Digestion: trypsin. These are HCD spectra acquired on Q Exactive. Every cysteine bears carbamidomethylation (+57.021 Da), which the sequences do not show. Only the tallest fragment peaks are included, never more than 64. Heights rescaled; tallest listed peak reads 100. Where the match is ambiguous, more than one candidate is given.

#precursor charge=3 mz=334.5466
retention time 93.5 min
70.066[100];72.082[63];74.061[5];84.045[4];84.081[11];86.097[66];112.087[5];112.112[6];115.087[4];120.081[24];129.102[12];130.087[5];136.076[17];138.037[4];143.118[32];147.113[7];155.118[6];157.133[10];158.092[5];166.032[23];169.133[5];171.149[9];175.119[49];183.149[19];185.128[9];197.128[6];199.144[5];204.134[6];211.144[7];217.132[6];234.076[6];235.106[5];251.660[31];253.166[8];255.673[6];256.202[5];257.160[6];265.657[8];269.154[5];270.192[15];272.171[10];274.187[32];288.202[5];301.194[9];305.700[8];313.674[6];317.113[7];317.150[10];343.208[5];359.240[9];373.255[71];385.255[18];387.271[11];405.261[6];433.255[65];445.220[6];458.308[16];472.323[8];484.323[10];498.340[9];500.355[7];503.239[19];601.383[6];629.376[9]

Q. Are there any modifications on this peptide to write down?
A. No, there is none to report.

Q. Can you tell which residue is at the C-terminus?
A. R = arginine.

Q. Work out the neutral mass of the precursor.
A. 1000.618 Da, i.e. (m/z − 1.00728) × 3.

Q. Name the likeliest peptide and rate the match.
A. IRYPVVVR (near certain, 99%)

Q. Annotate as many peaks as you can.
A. imm P at 70.066 | imm V at 72.082 | imm L/I at 86.097 | imm R-NH3 at 112.087 | imm Y at 136.076 | y1-NH3 at 158.092 | PV-CO internal at 169.133 | VV-CO internal at 171.149 | y1 at 175.119 | PV internal at 197.128 | VV internal at 199.144 | b3(2+) at 217.132 | b2-NH3 at 253.166 | y2-NH3 at 257.160 | b4(2+) at 265.657 | b2 at 270.192 | y2 at 274.187 | y3 at 373.255 | a3 at 405.261 | b3 at 433.255 | y4 at 472.323 | a5 at 601.383 | b5 at 629.376

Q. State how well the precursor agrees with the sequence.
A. Error -0.2 ppm vs. calculated m/z 334.5467.

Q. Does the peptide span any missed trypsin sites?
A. Yes: after R2 (1 in all).

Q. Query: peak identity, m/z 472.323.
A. Identity of m/z 472.323: y4 - the last 4 residues (VVVR), charge 1+.